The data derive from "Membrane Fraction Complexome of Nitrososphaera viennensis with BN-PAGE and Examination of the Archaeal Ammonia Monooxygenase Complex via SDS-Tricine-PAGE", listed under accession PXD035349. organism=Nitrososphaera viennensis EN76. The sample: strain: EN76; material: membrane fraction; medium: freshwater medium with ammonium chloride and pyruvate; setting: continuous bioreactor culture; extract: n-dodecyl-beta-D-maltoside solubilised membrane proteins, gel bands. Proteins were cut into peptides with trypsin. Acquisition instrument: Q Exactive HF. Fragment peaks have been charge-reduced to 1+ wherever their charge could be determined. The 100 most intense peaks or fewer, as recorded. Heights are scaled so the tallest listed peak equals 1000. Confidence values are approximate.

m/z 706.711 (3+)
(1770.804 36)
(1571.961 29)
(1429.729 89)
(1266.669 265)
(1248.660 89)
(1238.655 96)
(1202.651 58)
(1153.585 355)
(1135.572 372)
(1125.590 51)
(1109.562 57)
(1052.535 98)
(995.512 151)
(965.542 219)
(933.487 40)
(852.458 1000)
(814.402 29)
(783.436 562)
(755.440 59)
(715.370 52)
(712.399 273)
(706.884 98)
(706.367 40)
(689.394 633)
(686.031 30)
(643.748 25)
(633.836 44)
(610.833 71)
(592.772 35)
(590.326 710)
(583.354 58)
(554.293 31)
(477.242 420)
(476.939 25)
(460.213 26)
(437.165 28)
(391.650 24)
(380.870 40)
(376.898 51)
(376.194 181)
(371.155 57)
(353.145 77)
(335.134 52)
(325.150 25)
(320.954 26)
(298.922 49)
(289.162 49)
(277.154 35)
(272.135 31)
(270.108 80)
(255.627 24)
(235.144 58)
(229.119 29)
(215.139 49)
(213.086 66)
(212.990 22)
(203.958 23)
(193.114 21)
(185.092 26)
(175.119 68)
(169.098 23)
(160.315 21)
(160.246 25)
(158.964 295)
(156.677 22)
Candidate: IRDVVEAPDGTLYVLTSNR (very strong)
Modified residues: none; Chemical formula: C92H152N26O31; Calculated mass: 2117.1117 Da; Matched intensity: 80%; Cleavages seen: 14 of 18; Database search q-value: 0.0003; Protein match: Putative PQQ dependent glucose 1-dehydrogenase (NVIE_023630, A0A060HMB7); Observed mass: 2117.111 Da; Order not fixed by the main ion series: I1-D3, P8-D9
Identified fragments: internal-AP at 169.10 | y1 at 175.12 | internal-PD-CO at 185.09 | b3++ at 193.11 | internal-PD at 213.09 | internal-TL at 215.14 | internal-VE at 229.12 | internal-PDG at 270.11 | y2-NH3 at 272.14 | internal-LY at 277.15 | y2 at 289.16 | internal-PDGT at 371.16 | y3 at 376.19 | y4-NH3 at 460.21 | y4 at 477.24 | b5 at 583.35 | y5 at 590.33 | b12++ at 633.84 | y6 at 689.39 | b6 at 712.40 | b13++ at 715.37 | a7 at 755.44 | b7 at 783.44 | y7 at 852.46 | y8 at 965.54 | b9 at 995.51 | b10 at 1052.54 | a11 at 1125.59 | b11-H2O at 1135.57 | b11 at 1153.59 | b12-H2O at 1248.66 | b12 at 1266.67 | b13 at 1429.73